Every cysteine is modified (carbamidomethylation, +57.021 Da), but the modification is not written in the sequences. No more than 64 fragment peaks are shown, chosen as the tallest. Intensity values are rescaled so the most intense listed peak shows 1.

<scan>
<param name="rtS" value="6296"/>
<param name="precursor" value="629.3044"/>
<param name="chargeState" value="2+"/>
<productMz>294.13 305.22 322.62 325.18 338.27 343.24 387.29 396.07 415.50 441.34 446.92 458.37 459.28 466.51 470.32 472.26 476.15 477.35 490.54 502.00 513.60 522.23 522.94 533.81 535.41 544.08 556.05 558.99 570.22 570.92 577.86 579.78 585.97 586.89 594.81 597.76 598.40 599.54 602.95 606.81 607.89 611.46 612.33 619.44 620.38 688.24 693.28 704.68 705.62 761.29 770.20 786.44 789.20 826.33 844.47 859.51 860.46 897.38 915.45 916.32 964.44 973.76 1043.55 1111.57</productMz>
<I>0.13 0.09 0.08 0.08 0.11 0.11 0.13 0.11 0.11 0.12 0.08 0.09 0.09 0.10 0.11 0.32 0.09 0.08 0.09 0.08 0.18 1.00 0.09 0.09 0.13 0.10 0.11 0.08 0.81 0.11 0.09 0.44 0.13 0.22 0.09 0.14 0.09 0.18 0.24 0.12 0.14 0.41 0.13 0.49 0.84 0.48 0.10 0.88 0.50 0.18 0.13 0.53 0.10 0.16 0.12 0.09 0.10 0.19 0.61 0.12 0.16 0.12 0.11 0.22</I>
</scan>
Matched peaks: 294.13 = y2 +FK, 441.34 = y3 +F, 570.22 = y4 +E, 786.44 = y6 +TD, 915.45 = y7 +E, 458.37 = y7++, 1043.55 = y8 +K, 522.23 = y8++, 579.78 = y9++ +D, 343.24 = b3 +VDK, 472.26 = b4 +E, 688.24 = b6 +TD, 964.44 = b8 +EF, 1111.57 = b9 +F, 897.38 = y7-H2O, 325.18 = b3-H2O, 620.38 = p-H2O++, 916.32 = y7 iso1
Proposed peptide: VDKETDEFFK
Chance of being right: 0.99
Chemical formula: C57H84N12O20; Explained intensity: 47%; Neutral mass: 1256.594 Da; Cleavage: one end was not made by the enzyme

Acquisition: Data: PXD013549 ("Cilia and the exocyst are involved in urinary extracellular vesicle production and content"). Material from Canis lupus familiaris was analysed. Sample conditions: strain: MDCK; material: extracellular vesicles from conditioned medium; medium: MEM with 5% exosome-depleted FBS; extract: ultracentrifugation pellet, tryptic digest. Protease used: trypsin. Data acquired on LTQ Orbitrap Elite. Fragment masses are of low resolution, good to about 0.5 m/z.